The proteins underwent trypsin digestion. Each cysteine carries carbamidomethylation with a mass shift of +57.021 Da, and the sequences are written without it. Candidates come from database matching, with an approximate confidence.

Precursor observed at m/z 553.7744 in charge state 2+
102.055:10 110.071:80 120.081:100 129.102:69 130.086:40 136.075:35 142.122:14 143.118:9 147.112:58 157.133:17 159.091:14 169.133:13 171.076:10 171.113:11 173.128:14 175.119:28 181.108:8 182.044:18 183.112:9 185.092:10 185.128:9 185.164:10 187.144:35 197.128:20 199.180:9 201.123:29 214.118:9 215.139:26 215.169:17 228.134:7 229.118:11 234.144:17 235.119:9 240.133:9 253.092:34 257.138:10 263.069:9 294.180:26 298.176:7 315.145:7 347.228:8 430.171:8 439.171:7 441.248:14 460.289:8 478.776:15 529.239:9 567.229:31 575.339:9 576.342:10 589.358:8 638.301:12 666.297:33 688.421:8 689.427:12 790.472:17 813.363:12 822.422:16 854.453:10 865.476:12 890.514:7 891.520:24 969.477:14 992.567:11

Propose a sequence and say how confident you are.
HDWQVFFK (prob. 0.99)

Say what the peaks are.
110.071  imm H
120.081  imm F
129.102  y1-H2O
130.086  y1-NH3
147.112  y1
159.091  imm W
253.092  b2
294.180  y2
430.171  int. DWQ
439.171  b3
441.248  y3
529.239  int. DWQV
567.229  b4
638.301  a5
666.297  b5
813.363  b6
854.453  y6
969.477  y7

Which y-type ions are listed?
y1, y2, y3, y6 and y7.